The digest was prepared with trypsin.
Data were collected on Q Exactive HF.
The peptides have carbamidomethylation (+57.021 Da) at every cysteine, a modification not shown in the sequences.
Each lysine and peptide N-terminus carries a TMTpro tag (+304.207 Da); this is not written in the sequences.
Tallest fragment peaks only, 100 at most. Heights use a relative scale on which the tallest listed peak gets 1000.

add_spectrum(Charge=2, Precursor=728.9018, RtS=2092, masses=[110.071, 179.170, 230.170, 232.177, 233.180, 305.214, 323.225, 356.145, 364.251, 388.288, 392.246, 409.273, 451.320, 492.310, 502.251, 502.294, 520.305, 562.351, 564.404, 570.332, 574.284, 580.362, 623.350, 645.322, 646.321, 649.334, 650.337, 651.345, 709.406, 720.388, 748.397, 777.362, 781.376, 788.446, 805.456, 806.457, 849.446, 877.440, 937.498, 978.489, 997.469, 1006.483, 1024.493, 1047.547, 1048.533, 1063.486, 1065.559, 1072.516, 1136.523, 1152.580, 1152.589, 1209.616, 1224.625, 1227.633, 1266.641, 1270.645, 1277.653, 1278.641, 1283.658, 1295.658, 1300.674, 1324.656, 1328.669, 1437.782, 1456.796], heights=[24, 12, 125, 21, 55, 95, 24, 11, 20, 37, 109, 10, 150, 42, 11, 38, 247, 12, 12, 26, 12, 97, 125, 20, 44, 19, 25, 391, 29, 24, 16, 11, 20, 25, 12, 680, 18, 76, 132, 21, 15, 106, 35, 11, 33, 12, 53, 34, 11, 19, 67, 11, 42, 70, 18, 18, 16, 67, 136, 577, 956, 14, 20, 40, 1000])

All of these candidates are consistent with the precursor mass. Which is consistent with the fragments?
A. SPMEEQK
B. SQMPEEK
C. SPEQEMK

SQMPEEK, choice B.

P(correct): 0.99
Fragment matches: 451.320: y1+, 580.362: y2+, 709.406: y3+, 806.457: y4+, 937.498: y5+, 1065.559: y6+, 392.246: b1+, 520.305: b2+, 651.345: b3+, 748.397: b4+, 877.440: b5+, 1006.483: b6+, 562.351: y2-H2O+, 788.446: y4-H2O+, 1047.547: y6-H2O+, 1048.533: y6-NH3+, 502.294: b2-H2O+, 364.251: a1+, 492.310: a2+, 623.350: a3+, 849.446: a5+, 978.489: a6+, 720.388: precursor-NH3++, 1456.796: precursor+, 356.145: int(PEE), 305.214: cleaved tag